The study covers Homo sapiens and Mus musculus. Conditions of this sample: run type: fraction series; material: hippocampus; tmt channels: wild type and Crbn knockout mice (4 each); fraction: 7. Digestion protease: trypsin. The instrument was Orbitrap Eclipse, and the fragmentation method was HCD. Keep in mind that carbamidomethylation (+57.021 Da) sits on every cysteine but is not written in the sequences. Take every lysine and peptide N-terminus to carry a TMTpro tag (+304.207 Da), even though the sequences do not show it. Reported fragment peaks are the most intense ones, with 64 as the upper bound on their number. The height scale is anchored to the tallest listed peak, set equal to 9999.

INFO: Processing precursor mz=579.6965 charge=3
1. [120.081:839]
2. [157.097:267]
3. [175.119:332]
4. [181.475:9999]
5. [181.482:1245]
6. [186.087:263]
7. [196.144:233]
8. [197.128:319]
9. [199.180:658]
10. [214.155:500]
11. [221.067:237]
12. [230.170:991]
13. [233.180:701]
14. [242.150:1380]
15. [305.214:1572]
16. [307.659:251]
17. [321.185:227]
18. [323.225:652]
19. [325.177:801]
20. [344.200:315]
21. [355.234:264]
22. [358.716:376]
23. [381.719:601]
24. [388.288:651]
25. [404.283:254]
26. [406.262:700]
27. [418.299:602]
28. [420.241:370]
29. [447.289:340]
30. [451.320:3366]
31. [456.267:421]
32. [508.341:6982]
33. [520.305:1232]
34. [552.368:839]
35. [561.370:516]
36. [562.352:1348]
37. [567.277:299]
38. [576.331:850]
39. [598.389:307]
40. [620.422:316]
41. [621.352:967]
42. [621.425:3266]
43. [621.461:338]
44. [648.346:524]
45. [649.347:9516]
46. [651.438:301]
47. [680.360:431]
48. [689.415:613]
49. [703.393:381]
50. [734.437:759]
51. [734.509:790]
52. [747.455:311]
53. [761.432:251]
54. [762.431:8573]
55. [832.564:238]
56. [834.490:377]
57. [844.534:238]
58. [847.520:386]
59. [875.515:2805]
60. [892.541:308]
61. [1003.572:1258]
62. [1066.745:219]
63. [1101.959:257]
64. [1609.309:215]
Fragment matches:
* 451.320 = y1 +K
* 508.341 = y2 +G
* 621.425 = y3 +I
* 734.509 = y4 +I
* 406.262 = b1 +T
* 520.305 = b2 +N
* 649.347 = b3 +E
* 762.431 = b4 +L
* 875.515 = b5 +L
* 1003.572 = b6 +Q
* 621.352 = a3
* 734.437 = a4
* 847.520 = a5
* 214.155 = internal-LQ-CO
* 242.150 = internal-LQ
* 355.234 = internal-LLQ
* 305.214 = intact tag
Sequence: TNELLQIIGK
Est. probability: 50%
Other contenders: TNELLQLIGK (confidence 50%)
Observed mass: 1736.068 Da